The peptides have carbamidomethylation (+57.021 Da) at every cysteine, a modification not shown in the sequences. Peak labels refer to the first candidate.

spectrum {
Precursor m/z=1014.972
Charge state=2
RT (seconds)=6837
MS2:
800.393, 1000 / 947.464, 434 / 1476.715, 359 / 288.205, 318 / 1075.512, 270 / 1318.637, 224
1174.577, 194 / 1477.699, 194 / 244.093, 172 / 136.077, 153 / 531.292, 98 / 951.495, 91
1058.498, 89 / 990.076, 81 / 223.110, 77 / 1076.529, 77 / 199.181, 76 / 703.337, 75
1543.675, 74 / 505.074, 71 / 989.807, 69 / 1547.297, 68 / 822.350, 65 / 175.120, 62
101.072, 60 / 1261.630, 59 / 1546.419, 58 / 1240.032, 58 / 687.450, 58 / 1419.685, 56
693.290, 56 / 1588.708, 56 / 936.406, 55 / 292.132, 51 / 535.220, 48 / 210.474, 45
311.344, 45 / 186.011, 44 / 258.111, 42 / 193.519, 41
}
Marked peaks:
m/z 175.12: y(1)
m/z 288.21: y(2)
m/z 531.29: y(4)
m/z 703.34: y(6)
m/z 800.39: y(7)
m/z 947.46: y(8)
m/z 1075.51: y(9)
m/z 1174.58: y(10)
m/z 1261.63: y(11)
m/z 1318.64: y(12)
m/z 1419.69: y(13)
m/z 1476.72: y(14)
m/z 1058.50: y(9)-NH3
m/z 244.09: b(3)-H2O
m/z 535.22: b(5)-H2O
m/z 693.29: b(7)-H2O
m/z 936.41: b(10)-H2O
m/z 292.13: internal YQ
m/z 101.07: immonium Q
m/z 136.08: immonium Y
Putative peptide: SSSYQGTGSVQFPGDQDLR [0.99]
PTMs: none | Share of listed intensity explained: 73% | Source protein: Cyclin-dependent kinase 12 (CDK12, Q9NYV4) | Position in protein: 1386-1404 | Taxon: Homo sapiens | Order not fixed by the main ion series: S1-Q5, G14-D15, Q16-D17

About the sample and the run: The biological source of the sample is Homo sapiens. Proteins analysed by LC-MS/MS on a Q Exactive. Experimental condition: method: Q Exactive, LC-MS/MS. Fragmentation was done with HCD.